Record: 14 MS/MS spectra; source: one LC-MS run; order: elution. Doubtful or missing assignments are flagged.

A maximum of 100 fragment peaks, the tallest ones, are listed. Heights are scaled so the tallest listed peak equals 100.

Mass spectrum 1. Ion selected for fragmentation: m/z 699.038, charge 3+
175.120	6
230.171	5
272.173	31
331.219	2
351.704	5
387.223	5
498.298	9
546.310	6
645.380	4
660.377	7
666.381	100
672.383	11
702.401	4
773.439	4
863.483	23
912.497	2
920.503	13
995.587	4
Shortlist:
1. [+229.1629]-TSQVGAASAPAK[+229.1629]ES[+79.9663]PR, probability 98%
Annotation: y1 at 175.120 | whole tag at 230.171 | y2 at 272.173 | b1 at 331.219 | y7-H3PO4(2+) at 498.298 | b3 at 546.310 | b4 at 645.380 | precursor-H3PO4(3+) at 666.381 | b5 at 702.401 | b6 at 773.439 | b14-H3PO4(2+) at 863.483 | y7-H3PO4 at 995.587

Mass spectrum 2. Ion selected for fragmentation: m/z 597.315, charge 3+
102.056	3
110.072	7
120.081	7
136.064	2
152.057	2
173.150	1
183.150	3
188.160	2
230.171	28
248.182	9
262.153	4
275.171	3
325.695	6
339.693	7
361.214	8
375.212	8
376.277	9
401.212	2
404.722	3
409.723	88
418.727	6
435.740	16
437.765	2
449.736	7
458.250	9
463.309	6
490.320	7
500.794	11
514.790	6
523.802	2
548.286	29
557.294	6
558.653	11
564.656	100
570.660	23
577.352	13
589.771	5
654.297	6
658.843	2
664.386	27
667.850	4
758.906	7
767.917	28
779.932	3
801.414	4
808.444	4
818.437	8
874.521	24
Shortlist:
1. [+229.1629]-YREAS[+79.9663]PLSSNK[+229.1629], probability 99%
Annotation: E immonium at 102.056 | whole tag at 230.171 | b2(2+) at 275.171 | b3(2+) at 339.693 | b4(2+) at 375.212 | y1 at 376.277 | b5-H3PO4(2+) at 409.723 | y6(2+) at 437.765 | b6-H3PO4(2+) at 458.250 | y2 at 490.320 | b7-H3PO4(2+) at 514.790 | precursor-H3PO4(3+) at 564.656 | y3 at 577.352 | b10-H3PO4(2+) at 658.843 | y4 at 664.386 | b5-H3PO4 at 818.437 | y6 at 874.521

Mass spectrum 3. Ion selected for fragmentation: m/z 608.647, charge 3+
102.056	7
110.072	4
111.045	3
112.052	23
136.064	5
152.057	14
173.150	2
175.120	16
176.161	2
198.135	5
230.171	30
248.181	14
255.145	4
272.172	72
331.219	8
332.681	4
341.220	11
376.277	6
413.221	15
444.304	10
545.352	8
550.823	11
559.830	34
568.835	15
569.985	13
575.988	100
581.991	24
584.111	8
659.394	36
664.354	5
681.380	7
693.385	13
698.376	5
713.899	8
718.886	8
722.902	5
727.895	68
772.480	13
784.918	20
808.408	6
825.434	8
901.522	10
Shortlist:
1. [+229.1629]-TITNLEGSPSRS[+79.9663]PR, probability 95%
Annotation: E immonium at 102.056 | y1 at 175.120 | whole tag at 230.171 | y2-NH3 at 255.145 | y2 at 272.172 | b1 at 331.219 | y8-H3PO4(2+) at 413.221 | b2 at 444.304 | b3 at 545.352 | precursor-H3PO4(3+) at 575.988 | b4 at 659.394 | y6-H3PO4 at 681.380 | b11(2+) at 693.385 | y13-H3PO4(2+) at 698.376 | b12-H3PO4(2+) at 727.895 | b5 at 772.480 | y8-H3PO4 at 825.434 | b6 at 901.522

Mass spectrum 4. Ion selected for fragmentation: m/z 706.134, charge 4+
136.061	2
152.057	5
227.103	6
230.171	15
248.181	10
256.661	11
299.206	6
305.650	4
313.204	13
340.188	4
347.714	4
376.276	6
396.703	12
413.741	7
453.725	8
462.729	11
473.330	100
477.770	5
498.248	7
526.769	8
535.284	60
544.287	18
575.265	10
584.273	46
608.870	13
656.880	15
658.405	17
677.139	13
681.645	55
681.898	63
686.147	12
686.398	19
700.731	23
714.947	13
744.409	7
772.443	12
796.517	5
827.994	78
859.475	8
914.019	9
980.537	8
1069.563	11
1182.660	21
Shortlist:
1. [+229.1629]-RGS[+79.9663]LSNAGDPEIVK[+229.1629]SPSDPK[+229.1629], probability 98%
Annotation: int. PE at 227.103 | whole tag at 230.171 | b3-H3PO4(2+) at 256.661 | b3(2+) at 305.650 | b4-H3PO4(2+) at 313.204 | int. PEI at 340.188 | y1 at 376.276 | b5-H2O(2+) at 396.703 | b6-H3PO4(2+) at 413.741 | b6-H2O(2+) at 453.725 | b6(2+) at 462.729 | y2 at 473.330 | b8-H3PO4(2+) at 477.770 | b7(2+) at 498.248 | b9-H3PO4(2+) at 535.284 | b9-H2O(2+) at 575.265 | b9(2+) at 584.273 | y7(2+) at 608.870 | y8(2+) at 658.405 | precursor-H3PO4(4+) at 681.645 | precursor-H3PO4(4+) M+1 at 681.898 | y9(2+) at 714.947 | y5 at 772.443 | int. PEIVK[+229.1629] at 796.517 | y11(2+) at 827.994 | y6 at 859.475 | y13(2+) at 914.019 | b9-H3PO4 at 1069.563

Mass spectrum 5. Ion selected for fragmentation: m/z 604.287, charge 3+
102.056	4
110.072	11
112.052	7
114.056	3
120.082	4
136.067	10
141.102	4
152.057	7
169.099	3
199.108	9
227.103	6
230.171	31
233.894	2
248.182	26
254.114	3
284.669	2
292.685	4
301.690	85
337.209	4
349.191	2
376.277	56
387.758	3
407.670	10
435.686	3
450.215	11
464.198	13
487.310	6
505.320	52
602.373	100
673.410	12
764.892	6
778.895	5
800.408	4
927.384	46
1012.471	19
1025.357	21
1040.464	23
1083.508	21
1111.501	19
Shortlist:
1. [+42.0106]-AAS[+79.9663]DTERDGLAPEK[+229.1629], probability 85%
2. [+42.0106]-AASDT[+79.9663]ERDGLAPEK[+229.1629], probability 15%
Same sequence; the site is what is uncertain.
Annotation, taking the likeliest candidate: E immonium at 102.056 | b1 at 114.056 | int. AP-CO at 141.102 | int. AP at 169.099 | int. PE-CO at 199.108 | int. PE at 227.103 | whole tag at 230.171 | b3-H3PO4 at 254.114 | y3-H2O(2+) at 292.685 | y3(2+) at 301.690 | y4(2+) at 337.209 | y1 at 376.277 | b8-H3PO4(2+) at 435.686 | b9-H3PO4(2+) at 464.198 | y2-H2O at 487.310 | y2 at 505.320 | y3 at 602.373 | y4 at 673.410 | y12-H3PO4(2+) at 764.892 | y13-H3PO4(2+) at 800.408 | b9-H3PO4 at 927.384 | b9 at 1025.357 | b10-H3PO4 at 1040.464 | b11-H3PO4 at 1111.501

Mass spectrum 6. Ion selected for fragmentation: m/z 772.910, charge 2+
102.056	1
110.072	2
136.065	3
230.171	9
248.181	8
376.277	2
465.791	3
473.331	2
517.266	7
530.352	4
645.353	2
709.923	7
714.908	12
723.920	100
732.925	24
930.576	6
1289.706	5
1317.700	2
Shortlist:
1. [+229.1629]-SMS[+79.9663]PFRGPK[+229.1629], probability 70%
2. [+229.1629]-S[+79.9663]MSPFRGPK[+229.1629], probability 25%
Same sequence; the site is what is uncertain.
Annotation, taking the likeliest candidate: whole tag at 230.171 | y1 at 376.277 | y6(2+) at 465.791 | y2 at 473.331 | b3-H3PO4 at 517.266 | y3 at 530.352 | precursor-H3PO4(2+) at 723.920 | y6 at 930.576

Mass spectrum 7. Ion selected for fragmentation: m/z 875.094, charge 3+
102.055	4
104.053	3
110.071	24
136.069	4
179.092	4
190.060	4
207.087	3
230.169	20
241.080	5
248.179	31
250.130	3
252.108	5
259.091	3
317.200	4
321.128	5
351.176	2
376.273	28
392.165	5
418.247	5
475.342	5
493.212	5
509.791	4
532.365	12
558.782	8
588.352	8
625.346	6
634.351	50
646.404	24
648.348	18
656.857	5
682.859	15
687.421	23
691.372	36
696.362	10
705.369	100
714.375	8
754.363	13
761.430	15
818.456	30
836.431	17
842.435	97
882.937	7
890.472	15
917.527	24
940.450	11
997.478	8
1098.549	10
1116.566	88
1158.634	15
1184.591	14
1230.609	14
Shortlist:
1. [+229.1629]-STIGVMVTAS[+79.9663]HNPEEDNGVK[+229.1629], probability 90%
2. [+229.1629]-STIGVMVT[+79.9663]ASHNPEEDNGVK[+229.1629], probability 10%
Same sequence; the site is what is uncertain.
Annotation, taking the likeliest candidate: E immonium at 102.055 | M immonium at 104.053 | H immonium at 110.071 | whole tag at 230.169 | int. EE-H2O at 241.080 | int. HN at 252.108 | int. EE at 259.091 | b1 at 317.200 | y1 at 376.273 | b2 at 418.247 | y2 at 475.342 | y3 at 532.365 | y8(2+) at 558.782 | b4 at 588.352 | y4 at 646.404 | b11-H3PO4(2+) at 648.348 | b5 at 687.421 | b12-H3PO4(2+) at 705.369 | b12(2+) at 754.363 | y5 at 761.430 | b6 at 818.456 | precursor-H3PO4(3+) at 842.435 | b15-H3PO4(2+) at 882.937 | y6 at 890.472 | b7 at 917.527 | b16-H3PO4(2+) at 940.450 | b17-H3PO4(2+) at 997.478 | y8-H2O at 1098.549 | y8 at 1116.566 | b10-H3PO4 at 1158.634 | y9 at 1230.609

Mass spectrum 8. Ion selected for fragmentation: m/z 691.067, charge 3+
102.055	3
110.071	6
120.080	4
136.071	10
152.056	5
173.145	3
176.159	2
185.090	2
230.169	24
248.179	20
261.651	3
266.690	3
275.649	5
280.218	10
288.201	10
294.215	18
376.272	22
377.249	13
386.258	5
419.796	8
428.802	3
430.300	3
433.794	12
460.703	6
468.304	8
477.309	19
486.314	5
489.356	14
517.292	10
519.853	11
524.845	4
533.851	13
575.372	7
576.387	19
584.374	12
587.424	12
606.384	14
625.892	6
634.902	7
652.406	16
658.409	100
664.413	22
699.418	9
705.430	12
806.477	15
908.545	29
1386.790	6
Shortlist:
1. [+229.1629]-K[+229.1629]PS[+79.9663]ISITTESLK[+229.1629], probability 65%
2. [+229.1629]-K[+229.1629]PSIS[+79.9663]ITTESLK[+229.1629], probability 30%
Same sequence; the site is what is uncertain.
Annotation, taking the likeliest candidate: E immonium at 102.055 | whole tag at 230.169 | b1(2+) at 294.215 | y1 at 376.272 | b3-H3PO4(2+) at 377.249 | b4-H3PO4(2+) at 433.794 | b5-H3PO4(2+) at 477.309 | y2 at 489.356 | b5-H2O(2+) at 517.292 | b6-H3PO4(2+) at 533.851 | y3 at 576.387 | b7-H3PO4(2+) at 584.374 | b1 at 587.424 | b8-H3PO4(2+) at 634.902 | precursor-H3PO4(3+) at 658.409 | b9-H3PO4(2+) at 699.418 | y4 at 705.430 | y5 at 806.477 | y11-H3PO4 at 1386.790

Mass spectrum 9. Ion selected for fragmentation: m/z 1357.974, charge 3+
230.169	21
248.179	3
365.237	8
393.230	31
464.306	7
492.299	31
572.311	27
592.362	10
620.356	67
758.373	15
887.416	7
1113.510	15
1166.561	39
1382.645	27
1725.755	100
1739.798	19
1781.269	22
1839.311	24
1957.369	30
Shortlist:
1. [+229.1629]-YVQPPEMIGPMRPEQFSDEVEPATPEEGEPATQR selected as M+1, probability 80%
2. [+229.1629]-YVEPPEMIGPMRPEQFSDEVEPATPEEGEPATQR, probability 10%
More than one sequence is compatible with the scan.
Annotation, taking the likeliest candidate: whole tag at 230.169 | a1 at 365.237 | b1 at 393.230 | a2 at 464.306 | b2 at 492.299 | y5 at 572.311 | a3 at 592.362 | b3 at 620.356 | y7 at 758.373 | y8 at 887.416 | y10 at 1113.510 | b18(2+) at 1166.561 | y13 at 1382.645 | y16 at 1739.798

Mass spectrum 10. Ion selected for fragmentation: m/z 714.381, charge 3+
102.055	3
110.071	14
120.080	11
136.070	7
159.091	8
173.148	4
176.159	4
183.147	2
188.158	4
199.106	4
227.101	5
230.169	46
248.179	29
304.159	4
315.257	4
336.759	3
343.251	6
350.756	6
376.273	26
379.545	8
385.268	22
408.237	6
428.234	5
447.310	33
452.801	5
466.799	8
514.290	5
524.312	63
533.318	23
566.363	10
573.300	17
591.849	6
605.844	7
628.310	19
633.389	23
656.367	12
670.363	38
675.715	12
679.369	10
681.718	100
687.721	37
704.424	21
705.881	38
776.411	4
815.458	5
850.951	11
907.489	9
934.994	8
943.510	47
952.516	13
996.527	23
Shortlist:
1. [+229.1629]-IK[+229.1629]S[+79.9663]YDYEAWAK[+229.1629], probability 99%
Annotation: E immonium at 102.055 | W immonium at 159.091 | whole tag at 230.169 | a1 at 315.257 | b1 at 343.251 | b2(2+) at 350.756 | y1 at 376.273 | b3-H3PO4(2+) at 385.268 | y2 at 447.310 | b4-H3PO4(2+) at 466.799 | b5-H3PO4(2+) at 524.312 | b5(2+) at 573.300 | b6-H3PO4(2+) at 605.844 | y3 at 633.389 | b7-H3PO4(2+) at 670.363 | precursor-H3PO4(3+) at 681.718 | y4 at 704.424 | b8-H3PO4(2+) at 705.881 | y5-H2O at 815.458 | y10-H3PO4(2+) at 850.951 | y6 at 996.527

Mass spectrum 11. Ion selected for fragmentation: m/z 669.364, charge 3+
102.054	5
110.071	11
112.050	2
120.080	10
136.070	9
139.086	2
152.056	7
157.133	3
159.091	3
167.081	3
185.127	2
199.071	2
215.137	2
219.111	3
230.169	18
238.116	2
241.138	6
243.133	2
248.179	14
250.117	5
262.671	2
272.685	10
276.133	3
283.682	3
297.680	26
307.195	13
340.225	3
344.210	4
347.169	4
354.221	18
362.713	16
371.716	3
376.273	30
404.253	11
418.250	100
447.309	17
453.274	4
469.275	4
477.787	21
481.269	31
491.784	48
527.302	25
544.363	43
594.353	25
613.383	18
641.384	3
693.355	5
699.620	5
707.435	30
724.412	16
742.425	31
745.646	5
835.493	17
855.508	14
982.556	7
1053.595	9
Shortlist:
1. [+229.1629]-NHLLQFALES[+79.9663]PAK[+229.1629], probability 99%
Annotation: E immonium at 102.054 | H immonium at 110.071 | F immonium at 120.080 | int. AL-CO at 157.133 | int. AL at 185.127 | int. LE-CO at 215.137 | int. FA at 219.111 | whole tag at 230.169 | b2(2+) at 241.138 | int. LE at 243.133 | y3(2+) at 272.685 | int. QF at 276.133 | b3(2+) at 297.680 | y4-H3PO4(2+) at 307.195 | b1 at 344.210 | int. QFA at 347.169 | b4(2+) at 354.221 | y5-H3PO4(2+) at 371.716 | y1 at 376.273 | b5(2+) at 418.250 | y2 at 447.309 | a2 at 453.274 | b2 at 481.269 | b6(2+) at 491.784 | b7(2+) at 527.302 | y3 at 544.363 | b3 at 594.353 | y4-H3PO4 at 613.383 | y4-H2O at 693.355 | b4 at 707.435 | y5-H3PO4 at 742.425 | b5 at 835.493 | y6-H3PO4 at 855.508 | b6 at 982.556 | b7 at 1053.595

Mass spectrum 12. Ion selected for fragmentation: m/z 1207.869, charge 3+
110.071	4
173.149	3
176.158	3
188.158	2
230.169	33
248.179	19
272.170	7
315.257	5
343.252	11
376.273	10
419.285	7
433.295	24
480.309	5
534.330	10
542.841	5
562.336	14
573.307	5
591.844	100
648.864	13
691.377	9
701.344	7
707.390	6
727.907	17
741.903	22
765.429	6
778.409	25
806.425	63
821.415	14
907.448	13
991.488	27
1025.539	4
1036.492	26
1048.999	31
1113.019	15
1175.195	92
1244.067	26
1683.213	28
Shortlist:
1. [+229.1629]-LHK[+229.1629]TEDGGWEWS[+79.9663]DDEFDEESEEGK[+229.1629], probability 99%
Annotation: H immonium at 110.071 | whole tag at 230.169 | a1 at 315.257 | b1 at 343.252 | y1 at 376.273 | b3(2+) at 419.285 | y2 at 433.295 | b2 at 480.309 | b5(2+) at 534.330 | y3 at 562.336 | b6(2+) at 591.844 | b8(2+) at 648.864 | y4 at 691.377 | b9(2+) at 741.903 | y5 at 778.409 | b10(2+) at 806.425 | y6 at 907.448 | b13-H3PO4(2+) at 991.488 | y7 at 1036.492 | b14-H3PO4(2+) at 1048.999

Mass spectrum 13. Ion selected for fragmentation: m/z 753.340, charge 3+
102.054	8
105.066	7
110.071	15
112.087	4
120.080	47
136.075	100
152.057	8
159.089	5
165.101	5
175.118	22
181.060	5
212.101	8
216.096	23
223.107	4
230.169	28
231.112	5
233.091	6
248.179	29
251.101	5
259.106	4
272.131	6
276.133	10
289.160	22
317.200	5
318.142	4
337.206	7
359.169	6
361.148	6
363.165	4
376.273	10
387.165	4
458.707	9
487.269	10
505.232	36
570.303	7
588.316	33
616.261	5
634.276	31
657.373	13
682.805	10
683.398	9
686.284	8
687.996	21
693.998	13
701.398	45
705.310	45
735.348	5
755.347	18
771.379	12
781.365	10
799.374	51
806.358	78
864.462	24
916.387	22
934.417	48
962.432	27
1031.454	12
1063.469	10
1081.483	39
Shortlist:
1. [+229.1629]-STS[+79.9663]TLYSQFQTAESENR, probability 60%
2. [+229.1629]-ST[+79.9663]STLYSQFQTAESENR, probability 35%
Same sequence; the site is what is uncertain.
Annotation, taking the likeliest candidate: E immonium at 102.054 | R-NH3 immonium at 112.087 | F immonium at 120.080 | Y immonium at 136.075 | y1 at 175.118 | int. SQ at 216.096 | int. YS-CO at 223.107 | whole tag at 230.169 | int. YS-H2O at 233.091 | int. YS at 251.101 | y2-NH3 at 272.131 | int. QF at 276.133 | y2 at 289.160 | b1 at 317.200 | int. SQF at 363.165 | y8-H2O(2+) at 458.707 | b3-H3PO4 at 487.269 | y4 at 505.232 | b4-H3PO4 at 588.316 | y5-H2O at 616.261 | y5 at 634.276 | b4 at 686.284 | b5-H3PO4 at 701.398 | y6 at 705.310 | a5 at 771.379 | b5-H2O at 781.365 | b5 at 799.374 | y7 at 806.358 | b6-H3PO4 at 864.462 | y8 at 934.417 | b6 at 962.432 | b7-H2O at 1031.454 | y9-H2O at 1063.469 | y9 at 1081.483

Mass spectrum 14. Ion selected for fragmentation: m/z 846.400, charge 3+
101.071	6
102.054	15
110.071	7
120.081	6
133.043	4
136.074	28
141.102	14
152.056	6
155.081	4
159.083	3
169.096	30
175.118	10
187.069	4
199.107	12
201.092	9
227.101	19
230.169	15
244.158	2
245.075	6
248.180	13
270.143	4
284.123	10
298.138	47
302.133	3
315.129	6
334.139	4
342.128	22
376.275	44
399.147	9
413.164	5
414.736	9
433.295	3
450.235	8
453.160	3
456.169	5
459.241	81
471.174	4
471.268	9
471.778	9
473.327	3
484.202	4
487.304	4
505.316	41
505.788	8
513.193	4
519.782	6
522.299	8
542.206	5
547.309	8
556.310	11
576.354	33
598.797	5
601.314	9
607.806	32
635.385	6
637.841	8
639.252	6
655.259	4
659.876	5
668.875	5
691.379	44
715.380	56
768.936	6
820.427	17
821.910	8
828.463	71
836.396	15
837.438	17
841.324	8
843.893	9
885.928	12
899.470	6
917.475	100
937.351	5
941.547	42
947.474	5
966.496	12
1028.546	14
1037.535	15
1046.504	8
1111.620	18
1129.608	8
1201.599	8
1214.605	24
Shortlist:
1. [+229.1629]-EARES[+79.9663]PDT[+79.9663]QALLTC[+57.0215]AEK[+229.1629], probability 75%
2. [+229.1629]-EARESPDT[+79.9663]QALLT[+79.9663]C[+57.0215]AEK[+229.1629], probability 10%
3. [+229.1629]-EARES[+79.9663]PDTQALLT[+79.9663]C[+57.0215]AEK[+229.1629], probability 5%
Same sequence; the site is what is uncertain.
Annotation, taking the likeliest candidate: Q immonium at 101.071 | E immonium at 102.054 | C(cam) immonium at 133.043 | whole tag at 230.169 | y2-H2O(2+) at 244.158 | y1 at 376.275 | y2-H2O at 487.304 | y2 at 505.316 | y3 at 576.354 | y5 at 837.438

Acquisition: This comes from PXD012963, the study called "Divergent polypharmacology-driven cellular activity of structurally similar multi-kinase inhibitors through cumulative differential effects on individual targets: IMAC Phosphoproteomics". Species sampled: Homo sapiens. The sample: strain: NCI-H1155; material: cells; health: lung cancer cell line; dose: 1 µM; time: 3 h; extract: IMAC phosphopeptide enrichment; tmt channels: DMSO vehicle, foretinib, cabozantinib (duplicates each). The digesting enzyme was trypsin. Recorded on Q Exactive.